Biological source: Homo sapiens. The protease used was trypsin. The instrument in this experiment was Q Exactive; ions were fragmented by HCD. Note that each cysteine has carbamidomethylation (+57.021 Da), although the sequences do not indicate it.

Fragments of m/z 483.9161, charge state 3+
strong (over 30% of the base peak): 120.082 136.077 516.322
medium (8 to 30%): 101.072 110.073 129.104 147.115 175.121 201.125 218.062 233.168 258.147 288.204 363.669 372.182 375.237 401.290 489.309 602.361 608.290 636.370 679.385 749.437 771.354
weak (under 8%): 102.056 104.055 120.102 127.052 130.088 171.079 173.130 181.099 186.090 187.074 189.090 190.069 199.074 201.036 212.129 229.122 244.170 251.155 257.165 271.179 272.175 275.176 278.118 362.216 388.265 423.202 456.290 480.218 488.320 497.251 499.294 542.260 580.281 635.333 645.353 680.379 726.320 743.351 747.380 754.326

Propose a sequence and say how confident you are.
GDIHGQYYDLLR - 99%

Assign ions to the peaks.
* 101.072 = imm Q
* 110.073 = imm H
* 136.077 = imm Y
* 175.121 = y1
* 186.090 = internal GQ
* 201.125 = internal DI-CO
* 229.122 = internal DI
* 251.155 = internal IH
* 258.147 = a3
* 271.179 = y2-NH3
* 288.204 = y2
* 401.290 = y3
* 423.202 = b4
* 480.218 = b5
* 499.294 = y4-NH3
* 516.322 = y4
* 608.290 = b6
* 679.385 = y5
* 743.351 = a7
* 754.326 = b7-NH3
* 771.354 = b7